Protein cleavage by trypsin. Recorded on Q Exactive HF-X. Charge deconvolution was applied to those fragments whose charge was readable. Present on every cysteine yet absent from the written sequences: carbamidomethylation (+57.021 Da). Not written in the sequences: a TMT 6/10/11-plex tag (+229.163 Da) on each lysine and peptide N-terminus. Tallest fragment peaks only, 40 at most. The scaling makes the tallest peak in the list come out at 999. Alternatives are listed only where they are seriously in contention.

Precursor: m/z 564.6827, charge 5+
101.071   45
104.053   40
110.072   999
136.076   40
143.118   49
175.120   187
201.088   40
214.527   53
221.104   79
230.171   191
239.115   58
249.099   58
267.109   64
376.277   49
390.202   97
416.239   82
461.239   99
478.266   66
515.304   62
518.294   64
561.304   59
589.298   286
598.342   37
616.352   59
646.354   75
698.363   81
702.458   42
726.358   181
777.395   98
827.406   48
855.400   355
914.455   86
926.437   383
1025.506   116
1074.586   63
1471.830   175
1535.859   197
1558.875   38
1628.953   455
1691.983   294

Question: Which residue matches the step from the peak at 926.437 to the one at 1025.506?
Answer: They sit 99.069 apart, and that matches valine (V) (residue mass 99.068).

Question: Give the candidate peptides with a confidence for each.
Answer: CAQHEAVLSQTHTNVHMQTIER
Probability correct: 0.99

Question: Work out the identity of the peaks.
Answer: 101.071 (imm. Q), 104.053 (imm. M), 110.072 (imm. H), 175.120 (y1), 201.088 (int EA), 221.104 (int TH-H2O), 230.171 (intact tag), 239.115 (int TH), 249.099 (int HE-H2O), 267.109 (int HE), 390.202 (b1), 461.239 (b2), 518.294 (y4), 561.304 (a3), 589.298 (b3), 646.354 (y5), 698.363 (a4), 726.358 (b4), 777.395 (y6), 827.406 (a5), 855.400 (b5), 914.455 (y7), 926.437 (b6), 1025.506 (b7)

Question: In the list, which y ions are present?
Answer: y1, y4, y5, y6 and y7.

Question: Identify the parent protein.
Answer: Serologically defined colon cancer antigen 8 (SDCCAG8, Q86SQ7), residues 286 to 307.